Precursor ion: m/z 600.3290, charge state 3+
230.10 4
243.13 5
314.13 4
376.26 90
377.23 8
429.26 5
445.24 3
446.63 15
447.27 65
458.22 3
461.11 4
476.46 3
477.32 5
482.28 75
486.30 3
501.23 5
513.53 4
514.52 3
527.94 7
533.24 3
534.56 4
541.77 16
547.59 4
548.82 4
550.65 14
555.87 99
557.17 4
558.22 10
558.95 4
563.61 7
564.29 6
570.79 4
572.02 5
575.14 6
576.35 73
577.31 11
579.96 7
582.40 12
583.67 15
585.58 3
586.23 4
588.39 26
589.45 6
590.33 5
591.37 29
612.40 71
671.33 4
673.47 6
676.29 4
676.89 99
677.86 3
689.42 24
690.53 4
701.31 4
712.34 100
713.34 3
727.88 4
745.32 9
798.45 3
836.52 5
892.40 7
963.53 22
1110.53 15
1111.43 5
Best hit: [TMT6plex]-DTEAVM[Oxidation]AFLEAK[TMT6plex] - 99%
Precursor mass error: +3.5 ppm; Share of listed intensity explained: 74%; Backbone bonds with an ion: 8 of 11; Taxon: Homo sapiens; Precursor neutral mass: 1797.965 Da; Residues whose order the peaks leave open: T2-V5
Labelled peaks:
y1	376.26
y1 isotope	377.23
b6(2+)	446.63
y2	447.27
b7(2+)	482.28
y7(2+)	527.94
b8(2+)	555.87
b3-NH3 or y3-H2O	558.22
y3	576.35
b9(2+)	612.40
b10(2+)	676.89
y4	689.42
y4 isotope	690.53
b11(2+)	712.34
y11(2+)	727.88
b5	745.32
y5	836.52
b6	892.40
b7	963.53
b8	1110.53
b8 isotope	1111.43

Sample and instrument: Organism: Homo sapiens. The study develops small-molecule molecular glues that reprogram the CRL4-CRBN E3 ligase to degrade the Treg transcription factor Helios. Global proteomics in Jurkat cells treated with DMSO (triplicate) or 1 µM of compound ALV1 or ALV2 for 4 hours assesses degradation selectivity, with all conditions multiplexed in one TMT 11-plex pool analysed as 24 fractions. Conditions of this sample: run type: fraction series; strain: Jurkat; material: cells; health: T-cell acute lymphoblastic leukemia cell line; time: 4 hours; tmt channels: vehicle (DMSO) x3, ALV1 1 µM, ALV2 1 µM; fraction: 1. Protein digestion was performed with trypsin. Instrument: Orbitrap Fusion Lumos; fragmentation: CID. Fragments were measured at unit resolution, so match them within 0.5 m/z.